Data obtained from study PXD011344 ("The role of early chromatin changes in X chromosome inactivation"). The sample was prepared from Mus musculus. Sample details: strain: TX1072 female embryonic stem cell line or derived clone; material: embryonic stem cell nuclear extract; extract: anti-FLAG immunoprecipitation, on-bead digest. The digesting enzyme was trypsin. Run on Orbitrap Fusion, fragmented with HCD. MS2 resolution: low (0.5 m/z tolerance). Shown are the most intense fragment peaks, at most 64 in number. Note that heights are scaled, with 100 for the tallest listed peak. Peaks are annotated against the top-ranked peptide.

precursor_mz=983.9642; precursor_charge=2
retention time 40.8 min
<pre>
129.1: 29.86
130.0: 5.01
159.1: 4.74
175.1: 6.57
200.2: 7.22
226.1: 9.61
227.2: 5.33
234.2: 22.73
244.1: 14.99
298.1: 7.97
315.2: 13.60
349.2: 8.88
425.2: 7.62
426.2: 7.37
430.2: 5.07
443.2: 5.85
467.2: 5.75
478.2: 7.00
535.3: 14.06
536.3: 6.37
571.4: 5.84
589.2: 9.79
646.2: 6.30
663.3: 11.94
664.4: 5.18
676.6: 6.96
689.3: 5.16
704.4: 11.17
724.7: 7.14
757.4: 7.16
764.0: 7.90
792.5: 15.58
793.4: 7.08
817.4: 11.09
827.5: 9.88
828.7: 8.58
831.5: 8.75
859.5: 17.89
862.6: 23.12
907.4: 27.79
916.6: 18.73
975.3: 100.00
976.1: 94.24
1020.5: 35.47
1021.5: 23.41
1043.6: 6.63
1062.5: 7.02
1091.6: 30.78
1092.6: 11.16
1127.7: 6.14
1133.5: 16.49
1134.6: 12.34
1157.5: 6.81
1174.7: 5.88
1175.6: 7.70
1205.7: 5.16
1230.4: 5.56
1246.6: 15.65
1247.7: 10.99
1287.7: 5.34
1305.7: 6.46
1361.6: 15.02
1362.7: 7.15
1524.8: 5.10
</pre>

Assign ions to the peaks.
129.1: y1-H2O
226.1: b2-H2O
234.2: y2
244.1: b2
298.1: b3-NH3
315.2: b3
349.2: y3
425.2: b4-H2O
443.2: b4
478.2: y4
535.3: y5
536.3: y5 isotope
589.2: b5-NH3
646.2: y6-NH3
663.3: y6
664.4: y6 isotope
704.4: b6-NH3
792.5: y7
793.4: y7 isotope
817.4: b7-NH3
862.6: y15 2+
907.4: y8
975.3: parent-H2O 2+
1020.5: y9
1021.5: y9 isotope
1043.6: b9-NH3
1133.5: y10
1134.6: y10 isotope
1157.5: b10-H2O
1175.6: b10
1246.6: y11
1247.7: y11 isotope
1287.7: b11-NH3
1361.6: y12
1362.7: y12 isotope
1524.8: y13

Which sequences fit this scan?
QDAKYDLILDEQGEDSK - 0.99

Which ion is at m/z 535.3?
It is y5 at m/z 535.3: the last 5 residues (GEDSK), charge 1+.

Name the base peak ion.
The ion parent-H2O 2+ accounts for m/z 975.3: the whole peptide after loss of water.